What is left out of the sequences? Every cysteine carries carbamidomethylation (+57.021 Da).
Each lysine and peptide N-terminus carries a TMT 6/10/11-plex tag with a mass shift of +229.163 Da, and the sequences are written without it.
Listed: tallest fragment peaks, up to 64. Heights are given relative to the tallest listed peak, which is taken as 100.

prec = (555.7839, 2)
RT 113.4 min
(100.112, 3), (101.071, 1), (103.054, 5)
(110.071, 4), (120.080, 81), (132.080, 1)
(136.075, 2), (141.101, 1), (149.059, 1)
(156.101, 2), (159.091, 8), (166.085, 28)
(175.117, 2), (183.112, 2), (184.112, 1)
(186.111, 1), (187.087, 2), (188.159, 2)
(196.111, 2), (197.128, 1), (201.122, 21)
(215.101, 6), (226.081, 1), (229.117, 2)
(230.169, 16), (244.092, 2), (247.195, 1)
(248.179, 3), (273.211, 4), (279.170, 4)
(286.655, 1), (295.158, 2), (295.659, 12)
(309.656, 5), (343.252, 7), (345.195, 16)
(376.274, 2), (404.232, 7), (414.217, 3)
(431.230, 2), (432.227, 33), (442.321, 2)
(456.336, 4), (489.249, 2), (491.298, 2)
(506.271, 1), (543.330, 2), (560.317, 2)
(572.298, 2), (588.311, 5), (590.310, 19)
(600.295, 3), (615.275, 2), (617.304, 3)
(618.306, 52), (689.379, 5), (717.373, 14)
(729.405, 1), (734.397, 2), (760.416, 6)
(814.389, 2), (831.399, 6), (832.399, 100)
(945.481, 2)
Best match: DSWVDIF - very strong
Chemical formula: C50[13C]4H76N9[15N]O15
Error: -5.7 ppm
Cleavages seen: 6 of 6
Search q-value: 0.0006
Observed mass: 1109.553 Da
Specificity: one end was not made by the enzyme
What each peak is: 166.09 [y(1)], 279.17 [y(2)], 345.20 [b(1)], 432.23 [b(2)], 618.31 [b(3)], 717.37 [b(4)], 832.40 [b(5)], 945.48 [b(6)], 414.22 [b(2)-H2O], 600.30 [b(3)-H2O], 814.39 [b(5)-H2O], 404.23 [a(2)], 590.31 [a(3)], 689.38 [a(4)], 201.12 [DI-CO internal], 215.10 [VD internal], 229.12 [DI internal], 120.08 [Imm-F], 159.09 [Imm-W], 230.17 [intact tag]

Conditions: The biological material was derived from Bos taurus. Recorded for this sample: material: serum. Cleavage enzyme: trypsin. MS instrument: Q Exactive.